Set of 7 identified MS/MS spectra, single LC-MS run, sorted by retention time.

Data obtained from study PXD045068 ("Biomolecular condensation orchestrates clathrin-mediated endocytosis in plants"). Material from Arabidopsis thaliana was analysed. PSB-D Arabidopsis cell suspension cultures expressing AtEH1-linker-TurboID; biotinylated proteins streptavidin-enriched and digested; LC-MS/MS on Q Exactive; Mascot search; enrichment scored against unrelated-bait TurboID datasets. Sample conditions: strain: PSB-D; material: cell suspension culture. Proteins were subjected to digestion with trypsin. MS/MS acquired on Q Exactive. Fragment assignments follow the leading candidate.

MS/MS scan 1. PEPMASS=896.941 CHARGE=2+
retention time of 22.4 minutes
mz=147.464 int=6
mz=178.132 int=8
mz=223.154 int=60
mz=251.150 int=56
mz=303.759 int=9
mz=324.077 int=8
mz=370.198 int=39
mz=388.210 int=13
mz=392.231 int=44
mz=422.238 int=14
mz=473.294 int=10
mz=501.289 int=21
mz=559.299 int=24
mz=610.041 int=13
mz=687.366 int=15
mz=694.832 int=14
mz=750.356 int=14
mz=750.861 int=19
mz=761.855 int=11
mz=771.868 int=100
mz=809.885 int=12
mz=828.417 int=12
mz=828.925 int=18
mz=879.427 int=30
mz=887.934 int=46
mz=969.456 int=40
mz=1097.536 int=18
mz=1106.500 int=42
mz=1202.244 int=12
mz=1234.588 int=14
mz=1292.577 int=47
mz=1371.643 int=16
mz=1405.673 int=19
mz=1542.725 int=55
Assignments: {"223.154": "a2", "251.150": "b2", "370.198": "b3-H2O", "388.210": "b3", "422.238": "y3", "473.294": "a4", "501.289": "b4", "559.299": "y4", "687.366": "b5", "694.832": "y11-NH3²⁺", "750.356": "b12²⁺", "750.861": "b12²⁺ 13C", "771.868": "y12²⁺", "828.417": "y13²⁺", "828.925": "y13²⁺ 13C", "887.934": "precursor-H2O²⁺", "969.456": "y8", "1097.536": "b9", "1106.500": "y9", "1234.588": "b10", "1292.577": "y10", "1371.643": "b11", "1405.673": "y11", "1542.725": "y12"}
Suggested sequence: HIHIWHGSEHHQFK
Chance of being right: 99%
Other candidates: none close

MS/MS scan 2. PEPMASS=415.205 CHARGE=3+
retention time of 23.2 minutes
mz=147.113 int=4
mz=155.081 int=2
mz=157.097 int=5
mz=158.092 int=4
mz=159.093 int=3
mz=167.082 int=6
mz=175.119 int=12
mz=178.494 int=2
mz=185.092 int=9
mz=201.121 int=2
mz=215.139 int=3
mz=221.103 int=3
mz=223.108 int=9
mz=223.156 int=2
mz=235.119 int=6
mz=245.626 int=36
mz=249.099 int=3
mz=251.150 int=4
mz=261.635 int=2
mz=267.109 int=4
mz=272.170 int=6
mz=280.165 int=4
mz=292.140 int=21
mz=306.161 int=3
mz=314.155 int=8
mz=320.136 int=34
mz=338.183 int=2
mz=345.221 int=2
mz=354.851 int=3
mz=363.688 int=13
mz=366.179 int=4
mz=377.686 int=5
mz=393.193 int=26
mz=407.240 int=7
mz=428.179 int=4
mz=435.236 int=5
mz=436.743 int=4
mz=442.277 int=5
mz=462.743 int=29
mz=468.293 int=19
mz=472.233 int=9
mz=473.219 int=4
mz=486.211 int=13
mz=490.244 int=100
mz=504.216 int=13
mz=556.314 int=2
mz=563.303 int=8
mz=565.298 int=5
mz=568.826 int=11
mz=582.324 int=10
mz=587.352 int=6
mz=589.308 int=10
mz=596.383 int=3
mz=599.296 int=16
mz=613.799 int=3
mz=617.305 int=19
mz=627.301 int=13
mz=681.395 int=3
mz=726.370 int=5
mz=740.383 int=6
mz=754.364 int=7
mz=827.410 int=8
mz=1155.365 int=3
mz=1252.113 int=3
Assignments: {"155.081": "a2", "157.097": "int(PS-CO)", "158.092": "y1-NH3", "167.082": "int(PS-H2O)", "175.119": "y1", "185.092": "int(PS)", "201.121": "int(SL)", "223.156": "int(LH-CO)", "235.119": "int(HP)", "245.626": "y4²⁺", "251.150": "int(LH)", "292.140": "a3", "306.161": "y2", "314.155": "y5²⁺", "320.136": "b3", "338.183": "int(SLH)", "377.686": "b7²⁺", "393.193": "y3", "435.236": "int(HPSL)", "462.743": "y8²⁺", "472.233": "y4-H2O", "473.219": "y4-NH3", "486.211": "b5-H2O", "490.244": "y4", "504.216": "b5", "589.308": "a6", "599.296": "b6-H2O", "617.305": "b6", "627.301": "y5", "726.370": "a7", "740.383": "y6", "754.364": "b7"}
Suggested sequence: [Gln->pyro-Glu]-QAHPSLHPSMR
Chance of being right: 99%
Other candidates: none close

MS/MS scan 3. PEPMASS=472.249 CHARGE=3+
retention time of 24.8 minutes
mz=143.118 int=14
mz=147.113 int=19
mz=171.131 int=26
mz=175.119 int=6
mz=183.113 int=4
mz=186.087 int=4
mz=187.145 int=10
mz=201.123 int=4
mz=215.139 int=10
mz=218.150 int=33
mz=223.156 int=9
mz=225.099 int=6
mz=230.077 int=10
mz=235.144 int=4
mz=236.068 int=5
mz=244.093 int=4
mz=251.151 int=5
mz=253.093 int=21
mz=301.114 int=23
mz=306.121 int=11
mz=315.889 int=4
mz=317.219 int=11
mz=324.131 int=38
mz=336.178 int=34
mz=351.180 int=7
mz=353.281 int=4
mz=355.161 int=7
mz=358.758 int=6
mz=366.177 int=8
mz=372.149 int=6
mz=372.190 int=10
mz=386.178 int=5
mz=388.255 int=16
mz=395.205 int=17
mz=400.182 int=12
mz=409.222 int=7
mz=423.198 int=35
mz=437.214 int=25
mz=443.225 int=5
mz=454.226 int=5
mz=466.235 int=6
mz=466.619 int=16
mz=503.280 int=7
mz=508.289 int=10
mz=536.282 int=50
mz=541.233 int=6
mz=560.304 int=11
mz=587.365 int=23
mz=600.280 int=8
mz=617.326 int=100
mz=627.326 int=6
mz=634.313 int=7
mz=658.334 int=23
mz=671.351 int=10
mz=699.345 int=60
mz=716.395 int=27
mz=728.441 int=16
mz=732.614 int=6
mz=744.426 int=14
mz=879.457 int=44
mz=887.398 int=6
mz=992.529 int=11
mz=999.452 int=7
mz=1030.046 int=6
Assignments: {"143.118": "a2", "147.113": "y1", "201.123": "y2-NH3", "218.150": "y2", "223.156": "int(HI-CO)", "225.099": "int(DH-CO)", "230.077": "int(GGD)", "244.093": "int(GDA)", "251.151": "int(HI)", "253.093": "int(DH)", "301.114": "int(GGDA)", "317.219": "y3", "324.131": "int(ADH)", "366.177": "int(DHI)", "388.255": "y4", "395.205": "a4", "423.198": "b4", "437.214": "int(ADHI)", "503.280": "y5", "508.289": "a5", "536.282": "b5", "560.304": "y6", "617.326": "y7", "658.334": "y13²⁺", "671.351": "a6", "699.345": "b6", "716.395": "y8", "879.457": "y9"}
Suggested sequence: VADHIYVGGDAVAK
Chance of being right: 99%
Other candidates: none close

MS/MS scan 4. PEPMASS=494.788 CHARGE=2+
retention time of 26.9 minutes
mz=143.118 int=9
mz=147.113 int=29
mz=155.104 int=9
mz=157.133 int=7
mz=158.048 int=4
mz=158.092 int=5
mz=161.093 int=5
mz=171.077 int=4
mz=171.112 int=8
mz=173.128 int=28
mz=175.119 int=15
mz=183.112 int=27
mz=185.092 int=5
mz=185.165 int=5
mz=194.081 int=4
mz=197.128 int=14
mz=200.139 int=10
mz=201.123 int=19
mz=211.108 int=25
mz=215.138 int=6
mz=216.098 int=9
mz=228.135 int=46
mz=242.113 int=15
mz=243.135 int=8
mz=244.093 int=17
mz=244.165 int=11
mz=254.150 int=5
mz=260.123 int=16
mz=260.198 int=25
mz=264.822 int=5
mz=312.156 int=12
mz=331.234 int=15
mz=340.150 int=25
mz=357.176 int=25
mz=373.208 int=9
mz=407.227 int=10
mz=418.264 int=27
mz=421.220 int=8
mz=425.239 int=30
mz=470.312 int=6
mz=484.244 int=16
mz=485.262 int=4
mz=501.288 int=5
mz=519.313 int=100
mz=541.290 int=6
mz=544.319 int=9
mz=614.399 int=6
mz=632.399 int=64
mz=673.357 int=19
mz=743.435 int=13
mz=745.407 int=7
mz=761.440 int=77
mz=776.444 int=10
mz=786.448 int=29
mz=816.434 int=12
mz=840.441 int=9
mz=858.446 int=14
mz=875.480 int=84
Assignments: {"147.113": "y1", "197.128": "int(LT-H2O)", "200.139": "a2", "201.123": "y4-NH3²⁺", "211.108": "b2-NH3", "215.138": "int(LT)", "216.098": "int(NE-CO)", "228.135": "b2", "242.113": "int(TSA-H2O)", "243.135": "int(EL)", "244.093": "int(NE)", "260.123": "int(TSA)", "260.198": "y2", "331.234": "y3", "340.150": "b3-NH3", "357.176": "b3", "373.208": "int(LTSA)", "418.264": "y4", "519.313": "y5", "632.399": "y6", "743.435": "y7-H2O", "761.440": "y7", "858.446": "y8-NH3", "875.480": "y8"}
Suggested sequence: LNELTSALK
Chance of being right: 99%
Other candidates: none close

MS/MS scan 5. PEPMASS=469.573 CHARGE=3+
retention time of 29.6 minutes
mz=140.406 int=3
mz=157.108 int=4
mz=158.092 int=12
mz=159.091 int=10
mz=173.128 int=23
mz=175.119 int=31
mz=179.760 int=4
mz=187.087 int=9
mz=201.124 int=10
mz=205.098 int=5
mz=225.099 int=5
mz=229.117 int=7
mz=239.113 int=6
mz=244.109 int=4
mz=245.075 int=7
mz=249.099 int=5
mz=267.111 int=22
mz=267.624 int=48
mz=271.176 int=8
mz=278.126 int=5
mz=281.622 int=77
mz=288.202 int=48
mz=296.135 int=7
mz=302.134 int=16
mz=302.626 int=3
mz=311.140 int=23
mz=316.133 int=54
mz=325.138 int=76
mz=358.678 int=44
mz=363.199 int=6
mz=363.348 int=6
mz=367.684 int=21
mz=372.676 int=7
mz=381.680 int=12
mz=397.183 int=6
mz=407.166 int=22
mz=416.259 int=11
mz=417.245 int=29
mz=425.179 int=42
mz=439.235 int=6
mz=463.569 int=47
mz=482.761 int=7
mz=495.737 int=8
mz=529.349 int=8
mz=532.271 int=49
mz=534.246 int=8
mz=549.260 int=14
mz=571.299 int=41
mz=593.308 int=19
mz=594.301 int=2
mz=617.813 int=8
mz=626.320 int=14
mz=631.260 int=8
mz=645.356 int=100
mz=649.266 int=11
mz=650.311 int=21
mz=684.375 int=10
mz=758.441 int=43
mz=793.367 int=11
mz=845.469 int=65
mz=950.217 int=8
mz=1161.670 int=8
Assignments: {"157.108": "y1-H2O", "158.092": "y1-NH3", "173.128": "int(SI-CO)", "175.119": "y1", "201.124": "int(SI)", "225.099": "int(HS)", "229.117": "int(LD)", "239.113": "a2", "245.075": "int(DE)", "249.099": "b2-H2O", "267.111": "b2", "271.176": "y2-NH3", "278.126": "int(SAH-H2O)", "281.622": "b5²⁺", "288.202": "y2", "296.135": "int(SAH)", "316.133": "b6-H2O²⁺", "325.138": "b6²⁺", "372.676": "b7-H2O²⁺", "381.680": "b7²⁺", "397.183": "a4", "407.166": "b4-H2O", "417.245": "y3", "425.179": "b4", "463.569": "precursor-H2O³⁺", "482.761": "y8-H2O²⁺", "495.737": "b9²⁺", "532.271": "y4", "626.320": "y11-H2O²⁺", "631.260": "b6-H2O", "645.356": "y5", "649.266": "b6", "758.441": "y6", "845.469": "y7"}
Suggested sequence: HESAHSILDELR
Chance of being right: 99%
Other candidates: none close

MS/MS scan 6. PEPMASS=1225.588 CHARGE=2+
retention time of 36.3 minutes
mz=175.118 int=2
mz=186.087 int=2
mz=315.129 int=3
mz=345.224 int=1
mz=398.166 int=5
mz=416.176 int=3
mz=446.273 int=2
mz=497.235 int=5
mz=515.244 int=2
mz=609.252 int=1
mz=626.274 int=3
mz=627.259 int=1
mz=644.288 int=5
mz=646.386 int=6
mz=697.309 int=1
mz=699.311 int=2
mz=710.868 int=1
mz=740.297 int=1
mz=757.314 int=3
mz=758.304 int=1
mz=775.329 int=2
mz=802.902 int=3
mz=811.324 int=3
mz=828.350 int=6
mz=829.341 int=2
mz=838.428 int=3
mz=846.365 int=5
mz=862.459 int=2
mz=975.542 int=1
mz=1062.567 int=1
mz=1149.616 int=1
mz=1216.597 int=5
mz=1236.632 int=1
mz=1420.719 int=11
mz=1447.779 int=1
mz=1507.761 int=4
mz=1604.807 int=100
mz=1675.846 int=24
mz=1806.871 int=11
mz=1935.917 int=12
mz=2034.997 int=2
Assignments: {"175.118": "y1", "186.087": "b2", "315.129": "b3", "345.224": "y3", "398.166": "b4-H2O", "416.176": "b4", "446.273": "y4", "497.235": "b5-H2O", "515.244": "b5", "626.274": "b6-H2O", "627.259": "b6-NH3", "644.288": "b6", "646.386": "y6", "710.868": "y14²⁺", "757.314": "b7-H2O", "758.304": "b7-NH3", "775.329": "b7", "802.902": "y16²⁺", "828.350": "b8-H2O", "829.341": "b8-NH3", "838.428": "y17²⁺", "846.365": "b8", "862.459": "y8", "975.542": "y9", "1062.567": "y10", "1149.616": "y11", "1216.597": "precursor-H2O²⁺", "1236.632": "y12", "1420.719": "y14", "1507.761": "y15", "1604.807": "y16", "1675.846": "y17", "1806.871": "y18", "1935.917": "y19", "2034.997": "y20"}
Suggested sequence: NAETVEMAPSPSSSSLTDSLTAVR
Chance of being right: 99%
Other candidates: none close

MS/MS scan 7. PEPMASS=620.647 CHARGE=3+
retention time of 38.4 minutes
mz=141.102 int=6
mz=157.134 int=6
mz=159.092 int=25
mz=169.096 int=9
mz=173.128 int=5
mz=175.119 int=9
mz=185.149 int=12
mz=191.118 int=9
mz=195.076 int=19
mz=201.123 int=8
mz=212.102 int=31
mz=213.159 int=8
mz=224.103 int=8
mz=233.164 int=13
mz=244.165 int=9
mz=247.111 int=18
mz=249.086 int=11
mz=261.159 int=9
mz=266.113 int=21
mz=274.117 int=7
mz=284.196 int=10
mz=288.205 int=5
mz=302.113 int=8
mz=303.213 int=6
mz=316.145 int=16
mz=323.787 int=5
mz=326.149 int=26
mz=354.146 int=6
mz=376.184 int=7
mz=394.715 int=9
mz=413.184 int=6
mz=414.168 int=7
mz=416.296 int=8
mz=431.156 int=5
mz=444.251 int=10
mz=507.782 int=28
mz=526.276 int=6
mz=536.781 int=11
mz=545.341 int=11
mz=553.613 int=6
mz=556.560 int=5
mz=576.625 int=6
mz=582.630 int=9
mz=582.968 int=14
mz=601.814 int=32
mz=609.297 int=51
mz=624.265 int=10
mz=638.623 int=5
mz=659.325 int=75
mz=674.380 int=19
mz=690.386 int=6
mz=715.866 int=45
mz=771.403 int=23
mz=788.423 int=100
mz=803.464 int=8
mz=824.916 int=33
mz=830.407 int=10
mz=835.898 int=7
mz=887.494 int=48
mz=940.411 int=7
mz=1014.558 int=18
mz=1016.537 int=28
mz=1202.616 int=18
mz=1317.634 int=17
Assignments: {"141.102": "int(PA-CO)", "159.092": "imm W", "169.096": "int(PA)", "195.076": "b2-NH3", "212.102": "b2", "233.164": "int(FL-CO)", "261.159": "int(FL)", "266.113": "b3-NH3", "274.117": "int(DW-CO)", "302.113": "int(DW)", "303.213": "y2", "376.184": "int(FLD)", "394.715": "y6²⁺", "413.184": "b4-NH3", "416.296": "y3", "431.156": "int(DWE)", "444.251": "y7²⁺", "545.341": "y4", "582.630": "y14³⁺", "582.968": "y14³⁺ 13C", "601.814": "y9²⁺", "659.325": "y10²⁺", "674.380": "y5", "715.866": "y11²⁺", "771.403": "y6-NH3", "788.423": "y6", "824.916": "y13²⁺", "887.494": "y7", "1016.537": "y8", "1202.616": "y9", "1317.634": "y10"}
Suggested sequence: NPAFLDWEVNEELRK
Chance of being right: 99%
Other candidates: none close